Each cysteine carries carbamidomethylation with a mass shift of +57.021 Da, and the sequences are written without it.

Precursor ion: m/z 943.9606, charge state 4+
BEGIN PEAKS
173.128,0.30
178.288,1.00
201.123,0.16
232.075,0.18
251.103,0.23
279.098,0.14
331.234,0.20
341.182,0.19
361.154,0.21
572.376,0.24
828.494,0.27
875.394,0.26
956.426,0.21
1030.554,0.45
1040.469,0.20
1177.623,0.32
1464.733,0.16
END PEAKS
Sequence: SLCAFGGLDAVTHAM[+15.9949]EAYVSVLASEFSDGQALQALK
How sure: 0.60
Measured neutral mass: 3771.813 Da
Matched peaks: 173.128 is a2 | 201.123 is b2 | 232.075 is internal CA | 331.234 is y3 | 361.154 is b3 | 572.376 is y5 | 828.494 is y8 | 1030.554 is y10 | 1177.623 is y11 | 1464.733 is y14

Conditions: The sample analysed here came from Escherichia coli. Sample conditions: run type: fraction series; strain: K12; material: affinity pull-down eluate from cell lysate; genotype: SPA-tagged yacL; treatment: anti-FLAG pull-down, bait YacL; extract: sulfo-SDA crosslinked tryptic peptides, peptide size exclusion fraction; fraction: SEC fraction 05. Cleavage enzyme: trypsin. Measured on Orbitrap Fusion Lumos.